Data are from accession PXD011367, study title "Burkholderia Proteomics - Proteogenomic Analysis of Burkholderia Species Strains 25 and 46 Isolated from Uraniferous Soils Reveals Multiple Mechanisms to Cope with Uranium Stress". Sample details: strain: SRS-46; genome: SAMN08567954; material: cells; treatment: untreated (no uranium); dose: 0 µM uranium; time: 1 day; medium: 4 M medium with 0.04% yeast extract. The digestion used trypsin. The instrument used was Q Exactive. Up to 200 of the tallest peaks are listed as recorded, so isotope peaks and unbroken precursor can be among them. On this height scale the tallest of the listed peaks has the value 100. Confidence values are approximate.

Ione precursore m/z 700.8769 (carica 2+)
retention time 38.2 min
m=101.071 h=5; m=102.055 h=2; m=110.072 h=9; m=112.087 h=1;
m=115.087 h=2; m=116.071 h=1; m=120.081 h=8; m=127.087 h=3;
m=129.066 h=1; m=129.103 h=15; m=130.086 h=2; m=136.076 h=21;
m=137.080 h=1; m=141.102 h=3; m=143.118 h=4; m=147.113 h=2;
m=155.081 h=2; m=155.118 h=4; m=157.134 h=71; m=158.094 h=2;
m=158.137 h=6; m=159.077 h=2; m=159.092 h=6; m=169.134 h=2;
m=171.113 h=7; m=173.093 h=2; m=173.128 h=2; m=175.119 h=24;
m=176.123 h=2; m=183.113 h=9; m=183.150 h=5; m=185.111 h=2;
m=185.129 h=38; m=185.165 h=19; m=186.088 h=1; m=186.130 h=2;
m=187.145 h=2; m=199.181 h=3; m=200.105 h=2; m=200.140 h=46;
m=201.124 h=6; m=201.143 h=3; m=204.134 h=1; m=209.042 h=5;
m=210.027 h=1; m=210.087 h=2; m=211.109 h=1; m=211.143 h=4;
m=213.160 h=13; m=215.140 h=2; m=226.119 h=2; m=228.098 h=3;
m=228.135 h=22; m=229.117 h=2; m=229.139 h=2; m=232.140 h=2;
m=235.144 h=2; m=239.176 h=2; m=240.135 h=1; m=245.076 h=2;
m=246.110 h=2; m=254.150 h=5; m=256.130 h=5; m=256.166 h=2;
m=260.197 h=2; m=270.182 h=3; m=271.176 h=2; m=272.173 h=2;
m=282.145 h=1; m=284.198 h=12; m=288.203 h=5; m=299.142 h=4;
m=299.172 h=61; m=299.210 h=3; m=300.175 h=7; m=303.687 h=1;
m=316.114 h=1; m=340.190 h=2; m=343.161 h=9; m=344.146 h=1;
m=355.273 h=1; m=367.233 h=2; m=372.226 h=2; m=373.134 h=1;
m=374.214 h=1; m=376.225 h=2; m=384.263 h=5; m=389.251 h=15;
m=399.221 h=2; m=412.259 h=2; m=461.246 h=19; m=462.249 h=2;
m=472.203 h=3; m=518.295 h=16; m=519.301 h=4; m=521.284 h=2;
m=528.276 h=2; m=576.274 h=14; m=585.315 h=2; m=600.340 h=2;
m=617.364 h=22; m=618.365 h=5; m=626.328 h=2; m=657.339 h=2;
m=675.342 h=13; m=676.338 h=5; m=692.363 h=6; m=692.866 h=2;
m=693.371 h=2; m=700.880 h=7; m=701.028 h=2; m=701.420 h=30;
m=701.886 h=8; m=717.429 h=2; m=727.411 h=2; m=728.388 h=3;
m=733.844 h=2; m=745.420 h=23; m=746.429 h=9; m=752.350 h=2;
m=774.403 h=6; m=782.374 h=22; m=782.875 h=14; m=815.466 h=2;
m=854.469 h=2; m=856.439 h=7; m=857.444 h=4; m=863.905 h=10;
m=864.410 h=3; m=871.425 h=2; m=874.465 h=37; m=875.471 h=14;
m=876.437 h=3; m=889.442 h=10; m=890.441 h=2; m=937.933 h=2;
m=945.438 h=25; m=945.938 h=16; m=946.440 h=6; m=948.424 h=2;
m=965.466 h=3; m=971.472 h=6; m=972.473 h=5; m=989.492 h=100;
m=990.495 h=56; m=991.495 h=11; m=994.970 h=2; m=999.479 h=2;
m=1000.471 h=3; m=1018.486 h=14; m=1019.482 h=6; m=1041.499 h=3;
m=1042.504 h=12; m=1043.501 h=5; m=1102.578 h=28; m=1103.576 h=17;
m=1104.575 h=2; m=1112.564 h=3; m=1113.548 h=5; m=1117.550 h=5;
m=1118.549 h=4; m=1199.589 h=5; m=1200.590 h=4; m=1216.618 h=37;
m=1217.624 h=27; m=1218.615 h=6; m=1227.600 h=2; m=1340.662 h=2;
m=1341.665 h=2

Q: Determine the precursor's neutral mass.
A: Multiplying (m/z − 1.00728) by 2 gives a neutral mass of 1399.739 Da.

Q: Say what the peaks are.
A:
ion	m/z
y8	989.492
a2	157.134
b3	299.172
y8 isotope	990.495
int(IN-CO)	200.140
b2	185.129
y10	1216.618
y7	874.465
y9	1102.578
y10 isotope	1217.624
y1	175.119
y6	745.420
int(IN)	228.135
y5	617.364
y9 isotope	1103.576
y4	518.295
y3	389.251
y7 isotope	875.471
y8 2nd isotope	991.495
y6 isotope	746.429
int(NID)	343.161
b3 isotope	300.175
y8-H2O	971.472
int(ID-CO)	201.124
a2 isotope	158.137
prec-NH3++	692.363
y10-NH3	1199.589
y2	288.203
a4	384.263
y5 isotope	618.365
y8-H2O isotope	972.473
b10	1113.548
immonium Q	101.071
y4 isotope	519.301
y10-NH3 isotope	1200.590
int(NIDE)	472.203
y6-NH3	728.388
int(IN-CO) isotope	201.143
y9 2nd isotope	1104.575
int(DE)	245.076
immonium E	102.055
a3	271.176
int(ID)	229.117
int(TL)	215.140
y1-NH3	158.094
int(IN) isotope	229.139
prec-NH3++ isotope	692.866
y6-H2O	727.411
prec-NH3++ 2nd isotope	693.371
y3-NH3	372.226
b4	412.259
y1 isotope	176.123
int(TL-CO)	187.145
b2 isotope	186.130
y5-NH3	600.340
int(DEQ)	373.134
immonium R-NH3	112.087
b3-NH3	282.145

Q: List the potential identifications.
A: AINIDEQVETLR
Reliability: 99%

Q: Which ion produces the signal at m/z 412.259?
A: The annotation at m/z 412.259 is b4, which stands for the first 4 residues (AINI), charge 1+.

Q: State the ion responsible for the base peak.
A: You are looking at y8 at m/z 989.492, which corresponds to the last 8 residues (DEQVETLR), charge 1+.

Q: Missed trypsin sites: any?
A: The peptide contains none.